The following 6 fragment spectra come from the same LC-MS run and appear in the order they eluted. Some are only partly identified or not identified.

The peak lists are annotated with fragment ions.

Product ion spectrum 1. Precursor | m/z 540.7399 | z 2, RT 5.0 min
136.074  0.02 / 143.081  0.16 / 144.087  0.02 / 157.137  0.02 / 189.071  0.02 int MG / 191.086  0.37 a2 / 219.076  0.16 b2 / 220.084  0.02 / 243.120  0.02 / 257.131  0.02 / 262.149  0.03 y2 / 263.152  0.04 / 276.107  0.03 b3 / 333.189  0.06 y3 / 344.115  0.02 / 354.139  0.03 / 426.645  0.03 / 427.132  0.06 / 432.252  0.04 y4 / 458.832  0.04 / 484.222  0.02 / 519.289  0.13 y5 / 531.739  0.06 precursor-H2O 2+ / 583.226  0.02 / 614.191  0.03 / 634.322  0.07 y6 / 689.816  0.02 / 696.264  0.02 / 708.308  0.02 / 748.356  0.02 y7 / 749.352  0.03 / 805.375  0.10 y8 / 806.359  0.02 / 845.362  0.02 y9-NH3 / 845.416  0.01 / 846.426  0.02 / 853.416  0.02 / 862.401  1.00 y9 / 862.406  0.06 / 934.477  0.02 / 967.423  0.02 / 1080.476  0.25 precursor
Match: SMGGNDSVASR - 99%
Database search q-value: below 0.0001 | Order not fixed by the main ion series: S1-M2, S10-R11

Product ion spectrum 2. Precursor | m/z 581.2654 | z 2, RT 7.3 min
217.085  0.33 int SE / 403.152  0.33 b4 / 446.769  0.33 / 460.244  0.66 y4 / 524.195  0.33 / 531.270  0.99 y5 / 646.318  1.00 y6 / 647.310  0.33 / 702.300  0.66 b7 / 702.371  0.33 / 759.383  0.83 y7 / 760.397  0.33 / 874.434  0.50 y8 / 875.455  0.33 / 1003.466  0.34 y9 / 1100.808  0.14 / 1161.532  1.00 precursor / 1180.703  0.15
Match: ASEDLDAPDTK - 90%
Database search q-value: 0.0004 | Order not fixed by the main ion series: A1-S2, P8-K11

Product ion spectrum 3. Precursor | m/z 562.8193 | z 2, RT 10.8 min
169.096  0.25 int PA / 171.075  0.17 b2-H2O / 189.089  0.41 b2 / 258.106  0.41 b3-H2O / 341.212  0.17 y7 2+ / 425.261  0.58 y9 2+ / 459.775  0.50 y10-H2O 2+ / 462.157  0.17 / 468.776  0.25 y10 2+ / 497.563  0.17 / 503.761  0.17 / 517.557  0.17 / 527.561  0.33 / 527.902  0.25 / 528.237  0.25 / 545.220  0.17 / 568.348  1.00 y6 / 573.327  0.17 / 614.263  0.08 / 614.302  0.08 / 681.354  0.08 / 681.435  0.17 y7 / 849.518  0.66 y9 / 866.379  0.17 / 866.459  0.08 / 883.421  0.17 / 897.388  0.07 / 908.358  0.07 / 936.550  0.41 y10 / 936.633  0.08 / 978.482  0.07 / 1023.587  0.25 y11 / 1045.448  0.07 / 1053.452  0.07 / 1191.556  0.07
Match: TSSPAIGPAPVK - 90%
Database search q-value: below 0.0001 | Order not fixed by the main ion series: P4-A5, G7-K12

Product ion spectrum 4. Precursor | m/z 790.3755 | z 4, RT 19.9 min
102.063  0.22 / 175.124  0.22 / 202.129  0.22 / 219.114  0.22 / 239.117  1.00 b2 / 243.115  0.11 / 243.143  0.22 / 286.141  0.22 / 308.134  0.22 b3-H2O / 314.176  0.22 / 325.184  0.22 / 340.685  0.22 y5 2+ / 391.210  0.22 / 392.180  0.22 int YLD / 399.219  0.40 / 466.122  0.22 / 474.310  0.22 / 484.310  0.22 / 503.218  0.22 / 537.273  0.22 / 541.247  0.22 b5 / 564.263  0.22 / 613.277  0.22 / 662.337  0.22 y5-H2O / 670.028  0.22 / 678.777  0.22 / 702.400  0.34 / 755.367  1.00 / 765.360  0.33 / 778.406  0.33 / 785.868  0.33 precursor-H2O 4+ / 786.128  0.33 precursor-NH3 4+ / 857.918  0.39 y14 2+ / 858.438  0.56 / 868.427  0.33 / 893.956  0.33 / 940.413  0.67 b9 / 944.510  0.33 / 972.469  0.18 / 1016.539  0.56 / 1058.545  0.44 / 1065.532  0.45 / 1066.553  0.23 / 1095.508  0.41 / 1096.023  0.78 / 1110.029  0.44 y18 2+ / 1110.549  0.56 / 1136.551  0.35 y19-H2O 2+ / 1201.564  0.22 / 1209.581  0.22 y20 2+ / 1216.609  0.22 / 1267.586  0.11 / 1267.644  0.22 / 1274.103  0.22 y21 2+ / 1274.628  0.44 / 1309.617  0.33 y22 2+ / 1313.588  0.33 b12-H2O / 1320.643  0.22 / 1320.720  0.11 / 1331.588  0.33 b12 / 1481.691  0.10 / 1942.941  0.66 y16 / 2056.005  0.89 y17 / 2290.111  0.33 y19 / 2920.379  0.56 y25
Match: THSNTAEQAYLDLC(+57.02)SHIITHGEHRPDR - 90%
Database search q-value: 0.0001 | Order not fixed by the main ion series: T1-H2, S3-T5, C14-E22, H23-R27

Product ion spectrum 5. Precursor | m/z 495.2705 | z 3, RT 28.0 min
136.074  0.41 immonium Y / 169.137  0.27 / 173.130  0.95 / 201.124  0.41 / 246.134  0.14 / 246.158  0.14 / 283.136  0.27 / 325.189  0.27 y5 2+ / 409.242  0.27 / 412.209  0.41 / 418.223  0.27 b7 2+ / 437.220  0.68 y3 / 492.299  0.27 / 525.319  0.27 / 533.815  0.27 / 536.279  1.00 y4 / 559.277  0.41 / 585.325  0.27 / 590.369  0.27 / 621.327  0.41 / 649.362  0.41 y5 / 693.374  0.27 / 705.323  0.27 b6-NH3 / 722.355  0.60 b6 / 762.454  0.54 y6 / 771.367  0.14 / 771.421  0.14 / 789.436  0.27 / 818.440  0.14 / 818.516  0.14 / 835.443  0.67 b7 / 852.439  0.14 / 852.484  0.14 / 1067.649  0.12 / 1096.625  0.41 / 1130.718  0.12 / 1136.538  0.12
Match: YFKGPELLVDFR - 90%
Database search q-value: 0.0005 | Order not fixed by the main ion series: Y1-E6, D10-R12

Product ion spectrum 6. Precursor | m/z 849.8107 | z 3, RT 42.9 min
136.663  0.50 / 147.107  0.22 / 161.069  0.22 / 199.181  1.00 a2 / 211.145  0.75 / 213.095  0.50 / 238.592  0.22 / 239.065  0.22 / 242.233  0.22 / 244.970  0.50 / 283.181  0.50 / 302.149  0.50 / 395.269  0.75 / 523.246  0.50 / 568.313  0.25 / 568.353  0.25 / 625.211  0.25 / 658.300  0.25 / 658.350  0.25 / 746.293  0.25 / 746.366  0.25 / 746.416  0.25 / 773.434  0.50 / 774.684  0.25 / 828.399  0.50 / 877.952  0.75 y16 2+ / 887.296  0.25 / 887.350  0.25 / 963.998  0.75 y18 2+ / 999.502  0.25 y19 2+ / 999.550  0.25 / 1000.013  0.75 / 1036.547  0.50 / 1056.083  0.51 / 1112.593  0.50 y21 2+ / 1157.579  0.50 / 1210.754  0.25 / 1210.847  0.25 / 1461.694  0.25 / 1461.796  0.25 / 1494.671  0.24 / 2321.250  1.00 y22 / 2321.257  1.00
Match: LIPLLATAYAFSNGANVLDQLSKK - 60%; other - 40%

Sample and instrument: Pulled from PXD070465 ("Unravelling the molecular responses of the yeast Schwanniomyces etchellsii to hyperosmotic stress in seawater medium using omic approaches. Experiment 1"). Recorded for this sample: organism: Schwanniomyces etchellsii; strain: CECT 11406; material: yeast cells. Proteins were subjected to digestion with trypsin. The instrument used was TripleTOF 6600+.